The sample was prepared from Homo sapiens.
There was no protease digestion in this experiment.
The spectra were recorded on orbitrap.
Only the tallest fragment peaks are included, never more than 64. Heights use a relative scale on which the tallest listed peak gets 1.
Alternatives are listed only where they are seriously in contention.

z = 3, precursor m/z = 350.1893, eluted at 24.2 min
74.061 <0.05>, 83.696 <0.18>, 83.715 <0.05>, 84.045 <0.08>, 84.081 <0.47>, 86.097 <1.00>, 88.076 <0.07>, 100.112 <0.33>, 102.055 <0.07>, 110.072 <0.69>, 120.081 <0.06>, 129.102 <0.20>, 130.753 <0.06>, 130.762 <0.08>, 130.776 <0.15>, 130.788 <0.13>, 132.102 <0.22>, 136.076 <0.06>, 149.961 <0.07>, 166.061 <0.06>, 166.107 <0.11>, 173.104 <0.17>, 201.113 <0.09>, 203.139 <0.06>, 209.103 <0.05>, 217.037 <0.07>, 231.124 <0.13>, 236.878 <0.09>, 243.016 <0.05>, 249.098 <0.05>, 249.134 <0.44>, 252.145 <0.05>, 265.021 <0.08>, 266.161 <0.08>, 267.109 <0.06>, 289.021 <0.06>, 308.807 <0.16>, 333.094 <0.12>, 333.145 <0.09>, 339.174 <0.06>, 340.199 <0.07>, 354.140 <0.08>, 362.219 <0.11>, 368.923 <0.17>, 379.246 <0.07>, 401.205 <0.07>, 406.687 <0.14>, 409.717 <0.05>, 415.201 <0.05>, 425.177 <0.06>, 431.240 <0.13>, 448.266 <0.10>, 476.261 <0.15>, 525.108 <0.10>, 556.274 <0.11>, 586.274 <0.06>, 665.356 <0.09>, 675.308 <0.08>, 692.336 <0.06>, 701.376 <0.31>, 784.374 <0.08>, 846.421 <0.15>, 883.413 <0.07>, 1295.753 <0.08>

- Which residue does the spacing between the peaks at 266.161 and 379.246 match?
  Difference 113.085, in line with leucine or isoleucine (L/I) (residue mass 113.084).

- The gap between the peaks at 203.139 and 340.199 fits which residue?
  The observed gap, 137.060, agrees with the residue mass of histidine (H), 137.059.

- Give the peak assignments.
  132.102 y1 +L; 203.139 y2 +A; 340.199 y3 +H; 556.274 y5 +SE; 266.161 b2 +KH; 379.246 b3 +L; 846.421 b7; 249.134 b2-NH3; 362.219 b3-NH3; 476.261 b4-NH3; 692.336 b6-NH3; 415.201 b7-NH3++; 354.140 int SEH; 425.177 int SEHA; 84.045 Imm-E-H2O; 84.081 Imm-K-NH3; 86.097 Imm-L/I; 102.055 Imm-E; 110.072 Imm-H

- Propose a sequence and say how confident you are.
  KHLNSEHAL, near certain, 99%

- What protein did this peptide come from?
  Forkhead box protein P1 (FOXP1, Q9H334), residues 325 to 333.

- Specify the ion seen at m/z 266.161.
  m/z 266.161 is assigned as b2, that is, the first 2 residues (KH), charge 1+.

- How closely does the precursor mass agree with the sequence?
  theoretical_mz=350.1893; error=-0.1 ppm.